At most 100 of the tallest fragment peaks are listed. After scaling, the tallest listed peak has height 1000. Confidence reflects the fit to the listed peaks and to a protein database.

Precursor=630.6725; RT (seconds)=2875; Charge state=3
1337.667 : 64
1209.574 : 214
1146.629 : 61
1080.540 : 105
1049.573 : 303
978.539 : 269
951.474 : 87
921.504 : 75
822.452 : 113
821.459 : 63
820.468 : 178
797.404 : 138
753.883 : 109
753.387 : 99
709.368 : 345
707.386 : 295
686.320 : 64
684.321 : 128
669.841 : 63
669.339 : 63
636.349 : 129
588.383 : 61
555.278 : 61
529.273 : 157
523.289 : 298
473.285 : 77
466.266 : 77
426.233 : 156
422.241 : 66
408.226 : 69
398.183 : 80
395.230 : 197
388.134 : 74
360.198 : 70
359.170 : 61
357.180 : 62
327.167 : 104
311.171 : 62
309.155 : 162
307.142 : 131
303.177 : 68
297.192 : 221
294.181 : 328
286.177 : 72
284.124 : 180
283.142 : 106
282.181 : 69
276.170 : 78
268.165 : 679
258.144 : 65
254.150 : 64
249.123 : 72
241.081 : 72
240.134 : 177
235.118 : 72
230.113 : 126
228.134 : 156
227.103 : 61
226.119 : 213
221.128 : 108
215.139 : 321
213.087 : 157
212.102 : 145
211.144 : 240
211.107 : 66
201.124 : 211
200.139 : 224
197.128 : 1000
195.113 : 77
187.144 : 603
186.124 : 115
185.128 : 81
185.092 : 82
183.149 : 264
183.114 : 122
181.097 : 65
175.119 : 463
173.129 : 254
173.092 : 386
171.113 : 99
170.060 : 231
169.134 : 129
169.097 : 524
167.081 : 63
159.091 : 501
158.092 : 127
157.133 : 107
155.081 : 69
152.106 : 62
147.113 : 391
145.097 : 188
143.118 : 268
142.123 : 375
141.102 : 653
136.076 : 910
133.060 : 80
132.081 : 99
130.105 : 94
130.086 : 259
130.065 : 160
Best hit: ITAVPAKEEEIWGATFK (prob. 99%)
Molecular formula: C88H136N20O26
Theoretical neutral mass: 1888.9935 Da
Error: +1.2 ppm
Intensity explained: 38%
Measured neutral mass: 1888.996 Da
Peak assignments: 130.086 is y1-NH3 | 147.113 is y1 | 159.091 is Imm-W | 187.144 is a2 | 197.128 is b2-H2O | 212.102 is internal-GAT-H2O | 215.139 is b2 | 230.113 is internal-GAT | 268.165 is b3-H2O | 276.170 is y2-H2O | 286.177 is b3 | 294.181 is y2 | 297.192 is internal-PAK | 388.134 is internal-EEE | 395.230 is y3 | 426.233 is internal-PAKE | 466.266 is y4 | 523.289 is y5 | 555.278 is internal-PAKEE | 669.339 is y11++ | 669.841 is y11++ 13C | 684.321 is internal-PAKEEE | 709.368 is y6 | 753.387 is y13++ | 753.883 is y13++ 13C | 822.452 is y7 | 921.504 is b9-H2O | 1080.540 is y9 | 1209.574 is y10 | 1337.667 is y11

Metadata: The proteins had been digested by trypsin. Acquired with HCD fragmentation.